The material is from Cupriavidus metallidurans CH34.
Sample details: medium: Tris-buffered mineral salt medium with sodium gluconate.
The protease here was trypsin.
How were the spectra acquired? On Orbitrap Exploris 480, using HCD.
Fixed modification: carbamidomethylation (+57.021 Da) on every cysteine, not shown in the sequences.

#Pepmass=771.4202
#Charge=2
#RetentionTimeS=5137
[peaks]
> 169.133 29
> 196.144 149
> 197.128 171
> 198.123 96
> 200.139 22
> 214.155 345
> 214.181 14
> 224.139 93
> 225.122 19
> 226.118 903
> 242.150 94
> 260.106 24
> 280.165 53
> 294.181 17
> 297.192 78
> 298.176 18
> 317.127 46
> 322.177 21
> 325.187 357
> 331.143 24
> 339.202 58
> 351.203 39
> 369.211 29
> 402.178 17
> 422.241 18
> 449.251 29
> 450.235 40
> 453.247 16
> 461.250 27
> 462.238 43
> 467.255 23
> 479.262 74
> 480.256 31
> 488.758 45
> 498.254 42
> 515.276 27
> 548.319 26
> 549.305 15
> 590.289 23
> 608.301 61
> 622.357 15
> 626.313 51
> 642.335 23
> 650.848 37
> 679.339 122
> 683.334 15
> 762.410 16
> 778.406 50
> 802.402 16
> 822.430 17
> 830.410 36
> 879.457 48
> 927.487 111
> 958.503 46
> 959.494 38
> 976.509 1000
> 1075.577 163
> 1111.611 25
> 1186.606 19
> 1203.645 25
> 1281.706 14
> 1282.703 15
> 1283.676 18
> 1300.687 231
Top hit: QLPQVPTVAEQGFK (99%)
Mods: none; Calculated monoisotopic mass: 1540.8249 Da; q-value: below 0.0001; Source protein: Extra-cytoplasmic Solute Receptor (bug, Q1LJB2); Position in protein: 242-255; Neutral mass: 1540.826 Da; Stretches of unproven order: Q1-L2, F13-K14
Assigned peaks:
int(VP-CO) 169.133
int(VP) 197.128
int(PQ-CO) 198.123
a2 214.155
b2-H2O 224.139
b2-NH3 225.122
int(PQ) 226.118
b2 242.150
int(VPT-H2O) 280.165
y2 294.181
int(VPT) 298.176
b3-NH3 322.177
int(PQV) 325.187
b3 339.202
y3 351.203
int(PTVA) 369.211
int(PQVP) 422.241
b4-H2O 449.251
b4-NH3 450.235
y4-H2O 461.250
y4-NH3 462.238
b4 467.255
y4 479.262
y9++ 488.758
int(PTVAE) 498.254
b5-H2O 548.319
b5-NH3 549.305
y5-H2O 590.289
y5 608.301
int(PQVPTV) 622.357
int(PTVAEQ) 626.313
y12-NH3++ 642.335
y12++ 650.848
y6 679.339
precursor-H2O++ 762.410
y7 778.406
y8 879.457
y9-H2O 958.503
y9 976.509
y10 1075.577
y11-NH3 1186.606
y11 1203.645
y12 1300.687